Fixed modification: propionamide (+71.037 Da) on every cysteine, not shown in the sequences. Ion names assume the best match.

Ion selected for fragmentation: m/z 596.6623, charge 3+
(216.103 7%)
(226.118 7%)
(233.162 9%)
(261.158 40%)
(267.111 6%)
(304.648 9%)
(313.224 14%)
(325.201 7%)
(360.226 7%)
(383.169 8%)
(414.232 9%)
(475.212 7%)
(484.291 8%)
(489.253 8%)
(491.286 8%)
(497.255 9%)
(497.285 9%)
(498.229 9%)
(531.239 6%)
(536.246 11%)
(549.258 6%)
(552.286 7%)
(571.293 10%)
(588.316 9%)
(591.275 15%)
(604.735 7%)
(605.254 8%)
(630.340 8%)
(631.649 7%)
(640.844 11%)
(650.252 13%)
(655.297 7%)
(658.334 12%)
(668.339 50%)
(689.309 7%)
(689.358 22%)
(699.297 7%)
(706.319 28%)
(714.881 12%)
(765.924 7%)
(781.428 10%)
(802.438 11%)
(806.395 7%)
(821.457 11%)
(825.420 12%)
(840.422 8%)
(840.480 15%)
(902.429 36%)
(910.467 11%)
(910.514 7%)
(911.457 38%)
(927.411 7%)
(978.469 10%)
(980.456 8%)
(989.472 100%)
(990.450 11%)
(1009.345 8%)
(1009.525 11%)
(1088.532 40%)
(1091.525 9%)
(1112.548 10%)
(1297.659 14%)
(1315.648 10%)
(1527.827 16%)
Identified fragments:
  706.319 y6
  902.429 y8 +PV
  989.472 y9 +S
  1088.532 y10 +V
  1315.648 y13 +GGI
  658.334 y13²⁺
  714.881 y14²⁺ +I
  1527.827 y15 +V
  261.158 b2 +FI
  360.226 b3 +V
  1297.659 y13-H2O
  233.162 a2
  536.246 internal-PVHDS
Candidate: FIVIGGIVSPVHDSYGK
Assignment confidence: probable, 90%
Modified residues: none
Formula: C84H130N20O23
Precursor mass error: +1.8 ppm
Cleavages seen: 7 of 16
Source protein: Nicotinamide/nicotinic acid mononucleotide adenylyltransferase 2 (NMNAT2, Q9BZQ4)
Residues: 41-57
Protein's organism: Homo sapiens

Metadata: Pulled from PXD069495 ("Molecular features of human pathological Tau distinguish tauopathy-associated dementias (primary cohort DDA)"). Sample organism: Homo sapiens. Experimental condition: material: cerebral cortex; clinical group: chronic traumatic encephalopathy; extract: sarkosyl-insoluble fraction. Enzyme: trypsin. The mass spectrometer was timsTOF Pro.